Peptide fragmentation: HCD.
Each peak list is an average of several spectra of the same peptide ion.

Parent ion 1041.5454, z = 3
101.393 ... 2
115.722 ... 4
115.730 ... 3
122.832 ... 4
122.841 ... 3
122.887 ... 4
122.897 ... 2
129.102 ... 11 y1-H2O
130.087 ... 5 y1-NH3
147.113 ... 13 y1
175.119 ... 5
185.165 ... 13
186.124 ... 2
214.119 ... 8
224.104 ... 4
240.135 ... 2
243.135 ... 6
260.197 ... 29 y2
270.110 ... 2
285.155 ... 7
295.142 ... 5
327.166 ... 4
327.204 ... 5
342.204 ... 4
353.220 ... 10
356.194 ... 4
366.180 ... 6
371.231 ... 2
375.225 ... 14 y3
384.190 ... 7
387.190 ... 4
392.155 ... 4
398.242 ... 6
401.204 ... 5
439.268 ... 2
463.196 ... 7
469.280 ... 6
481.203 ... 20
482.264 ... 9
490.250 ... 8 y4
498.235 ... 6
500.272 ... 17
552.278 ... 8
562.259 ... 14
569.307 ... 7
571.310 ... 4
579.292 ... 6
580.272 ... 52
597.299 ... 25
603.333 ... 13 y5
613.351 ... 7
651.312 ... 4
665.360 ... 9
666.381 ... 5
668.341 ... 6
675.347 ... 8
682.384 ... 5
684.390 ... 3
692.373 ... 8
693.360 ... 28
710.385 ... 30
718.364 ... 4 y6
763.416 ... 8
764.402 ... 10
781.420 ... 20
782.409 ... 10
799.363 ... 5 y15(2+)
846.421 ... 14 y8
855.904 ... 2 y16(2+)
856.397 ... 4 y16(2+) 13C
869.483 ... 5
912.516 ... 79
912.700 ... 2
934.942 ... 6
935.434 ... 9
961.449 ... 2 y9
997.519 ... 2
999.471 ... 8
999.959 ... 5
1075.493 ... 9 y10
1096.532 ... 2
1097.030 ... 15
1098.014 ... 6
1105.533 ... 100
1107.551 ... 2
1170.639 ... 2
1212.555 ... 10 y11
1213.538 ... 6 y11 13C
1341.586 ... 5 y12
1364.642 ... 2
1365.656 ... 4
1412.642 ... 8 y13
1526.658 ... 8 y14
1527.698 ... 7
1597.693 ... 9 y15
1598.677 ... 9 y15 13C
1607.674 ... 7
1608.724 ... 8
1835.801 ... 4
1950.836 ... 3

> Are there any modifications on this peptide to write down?
Yes, it bears an N-acetylhexosamine on S11.

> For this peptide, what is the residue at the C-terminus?
That is lysine (K).

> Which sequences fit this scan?
AAVLVKKVLES[HexNAc]AIANAEHNDGADIDDLK
P(correct): 98%

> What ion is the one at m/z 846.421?
m/z 846.421 is y8: the last 8 residues (GADIDDLK), charge 1+.

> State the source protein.
Large ribosomal subunit protein uL22 (rplV, P61175), residues 43 to 70.